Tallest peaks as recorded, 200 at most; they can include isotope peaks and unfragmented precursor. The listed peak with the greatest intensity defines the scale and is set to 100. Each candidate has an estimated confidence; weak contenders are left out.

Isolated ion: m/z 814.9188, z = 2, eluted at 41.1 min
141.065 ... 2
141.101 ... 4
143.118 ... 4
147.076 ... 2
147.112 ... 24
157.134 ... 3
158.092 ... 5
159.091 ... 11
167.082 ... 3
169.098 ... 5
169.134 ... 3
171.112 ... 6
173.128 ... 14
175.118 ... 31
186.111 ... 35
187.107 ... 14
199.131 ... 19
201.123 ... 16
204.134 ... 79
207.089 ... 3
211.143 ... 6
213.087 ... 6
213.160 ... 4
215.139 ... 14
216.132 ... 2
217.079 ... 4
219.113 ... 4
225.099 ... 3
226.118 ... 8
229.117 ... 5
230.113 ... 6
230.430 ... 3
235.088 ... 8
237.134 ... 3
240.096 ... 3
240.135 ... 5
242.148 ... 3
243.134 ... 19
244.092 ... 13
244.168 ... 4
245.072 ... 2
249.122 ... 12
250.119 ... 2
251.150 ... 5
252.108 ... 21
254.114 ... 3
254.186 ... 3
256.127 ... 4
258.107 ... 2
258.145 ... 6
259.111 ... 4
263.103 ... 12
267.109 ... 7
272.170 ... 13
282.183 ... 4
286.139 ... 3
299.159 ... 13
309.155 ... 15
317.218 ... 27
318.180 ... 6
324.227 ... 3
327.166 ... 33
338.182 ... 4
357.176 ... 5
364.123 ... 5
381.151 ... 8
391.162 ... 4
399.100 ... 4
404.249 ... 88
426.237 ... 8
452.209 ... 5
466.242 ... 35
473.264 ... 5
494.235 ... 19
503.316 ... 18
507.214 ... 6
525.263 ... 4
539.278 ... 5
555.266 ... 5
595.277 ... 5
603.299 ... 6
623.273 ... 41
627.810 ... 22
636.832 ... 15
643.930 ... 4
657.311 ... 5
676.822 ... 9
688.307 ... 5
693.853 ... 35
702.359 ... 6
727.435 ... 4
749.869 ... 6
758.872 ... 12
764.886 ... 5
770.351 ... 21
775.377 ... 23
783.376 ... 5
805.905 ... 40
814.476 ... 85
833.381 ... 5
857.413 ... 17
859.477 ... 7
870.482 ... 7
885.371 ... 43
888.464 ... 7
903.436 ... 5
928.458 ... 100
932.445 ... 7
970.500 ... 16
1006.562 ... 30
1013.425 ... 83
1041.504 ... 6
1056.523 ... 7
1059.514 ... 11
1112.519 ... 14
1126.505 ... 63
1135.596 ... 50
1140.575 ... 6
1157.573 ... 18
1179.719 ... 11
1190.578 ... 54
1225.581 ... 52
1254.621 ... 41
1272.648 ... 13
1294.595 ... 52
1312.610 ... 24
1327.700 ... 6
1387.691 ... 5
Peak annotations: 143.118 internal IG-CO, 147.112 y(1), 171.112 internal IG, 173.128 internal SI-CO, 187.107 y(2)-NH3, 201.123 internal SI, 204.134 y(2), 213.160 internal LV, 215.139 a(2), 240.135 internal SIG-H2O, 242.148 internal QL, 243.134 b(2), 244.092 internal EN, 252.108 internal NH, 258.145 internal SIG, 263.103 internal FD, 267.109 internal HE, 317.218 y(3), 357.176 b(3), 381.151 internal ENH, 391.162 internal FDQ, 404.249 y(4), 466.242 a(4), 494.235 b(4), 503.316 y(5), 507.214 b(8) 2+, 623.273 b(5), 636.832 y(11) 2+, 693.853 y(12) 2+, 727.435 y(7)-NH3, 749.869 y(13)-NH3 2+, 770.351 b(6), 805.905 parent-H2O 2+, 859.477 y(8), 885.371 b(7), 1006.562 y(9), 1013.425 b(8), 1126.505 b(9), 1135.596 y(10), 1225.581 b(10), 1272.648 y(11), 1294.595 b(11)-H2O, 1312.610 b(11)
Shortlist:
#1 IENHEFDQLVSIGK	99%
Modifications: none | Monoisotopic mass: 1627.8206 Da | Mass error: +1.5 ppm | Intensity explained: 54% | Precursor neutral mass: 1627.823 Da

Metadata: The sample comes from Arabidopsis thaliana. Protein cleavage by trypsin.